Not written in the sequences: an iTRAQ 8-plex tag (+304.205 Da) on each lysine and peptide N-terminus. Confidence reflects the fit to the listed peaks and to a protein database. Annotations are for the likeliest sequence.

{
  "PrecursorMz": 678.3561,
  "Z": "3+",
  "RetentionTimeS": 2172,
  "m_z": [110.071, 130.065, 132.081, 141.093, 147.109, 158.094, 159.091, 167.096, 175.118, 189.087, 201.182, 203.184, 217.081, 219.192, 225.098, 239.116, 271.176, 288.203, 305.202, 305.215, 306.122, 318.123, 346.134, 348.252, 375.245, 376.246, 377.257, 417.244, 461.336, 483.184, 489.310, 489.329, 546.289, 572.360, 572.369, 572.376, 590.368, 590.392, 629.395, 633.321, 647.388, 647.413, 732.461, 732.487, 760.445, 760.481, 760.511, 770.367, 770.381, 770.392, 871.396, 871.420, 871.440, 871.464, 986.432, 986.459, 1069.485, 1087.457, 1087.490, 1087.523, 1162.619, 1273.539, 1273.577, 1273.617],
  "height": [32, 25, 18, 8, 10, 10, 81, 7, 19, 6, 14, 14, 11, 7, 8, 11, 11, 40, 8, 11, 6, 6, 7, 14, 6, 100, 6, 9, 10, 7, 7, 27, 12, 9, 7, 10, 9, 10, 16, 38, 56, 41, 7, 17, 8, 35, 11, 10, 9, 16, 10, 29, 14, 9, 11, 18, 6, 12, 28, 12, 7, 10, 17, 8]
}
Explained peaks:
ion	m/z
y1	175.118
y2	288.203
y3	417.244
y4	546.289
y5	633.321
y6	770.381
y7	871.420
y8	986.459
y9	1087.490
y10	1273.577
b1	376.246
b2	489.329
b3	590.392
b4	647.413
b5	760.481
b8	1162.619
y1-17	158.094
y2-17	271.176
y9-18	1069.485
b3-18	572.369
b4-18	629.395
a1	348.252
a2	461.336
a5	732.487
internal-TD-28	189.087
internal-TD	217.081
internal-HS	225.098
internal-TH	239.116
internal-TDT	318.123
internal-HSEE	483.184
imm(H)	110.071
imm(W)	159.091
intact tag	305.215
Candidate: ALTGIWTDTHSEELR (firm)
Mods: only the fixed ones
Bonds covered: 14 of 14
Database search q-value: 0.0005
Measured neutral mass: 2032.046 Da
Stretches of unproven order: none

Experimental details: Biological source: Thermococcus eurythermalis. The proteome of the piezophilic hyperthermophilic archaeon Thermococcus eurythermalis A501 was profiled to study cross-stress adaptation. This dataset covers pH adaptation: cells grown at low pH (pH 4) or high pH (pH 9), compared with optimal conditions (85°C, pH 7, 2.3% NaCl), with four replicate cultures per condition quantified by 8-plex iTRAQ. Sample details: strain: A501; material: cells; medium: Thermococcales rich medium; time: mid-exponential phase; mixed conditions: pH 4, pH 7 (control), pH 9; genome: CP008887-CP008888. The digestion used trypsin. Note that the instrument was TripleTOF 5600.